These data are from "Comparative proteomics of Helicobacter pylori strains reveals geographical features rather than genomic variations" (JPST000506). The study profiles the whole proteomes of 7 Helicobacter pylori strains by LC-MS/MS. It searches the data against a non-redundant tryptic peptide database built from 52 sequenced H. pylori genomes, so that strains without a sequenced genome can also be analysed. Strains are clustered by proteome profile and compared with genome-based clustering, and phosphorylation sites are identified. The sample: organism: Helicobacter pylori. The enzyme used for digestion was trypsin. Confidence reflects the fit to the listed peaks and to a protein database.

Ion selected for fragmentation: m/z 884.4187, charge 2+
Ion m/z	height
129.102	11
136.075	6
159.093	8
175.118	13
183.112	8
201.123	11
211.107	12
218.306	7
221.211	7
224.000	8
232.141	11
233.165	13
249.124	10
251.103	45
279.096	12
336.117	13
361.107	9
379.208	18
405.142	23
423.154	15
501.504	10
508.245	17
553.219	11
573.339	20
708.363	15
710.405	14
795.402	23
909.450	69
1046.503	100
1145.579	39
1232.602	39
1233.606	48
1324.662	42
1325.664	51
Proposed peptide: DYGSLSVHNSSIEFGR, confident, 99%
Calculated monoisotopic mass: 1766.8224 Da
Precursor mass error: +0.3 ppm
Explained intensity: 69%
Source protein: Cysteine--tRNA ligase (cysS, P41259)
Organism: Helicobacter pylori
Order taken from the database: D1-Y2, S11-I12
Peak labels: 136.075 = Y immonium | 175.118 = y1 | 183.112 = internal SL-H2O | 201.123 = internal SL | 232.141 = y2 | 251.103 = a2 | 279.096 = b2 | 336.117 = b3 | 379.208 = y3 | 405.142 = b4-H2O | 423.154 = b4 | 508.245 = y4 | 708.363 = y6 | 795.402 = y7 | 909.450 = y8 | 1046.503 = y9 | 1145.579 = y10 | 1232.602 = y11 | 1233.606 = y11 13C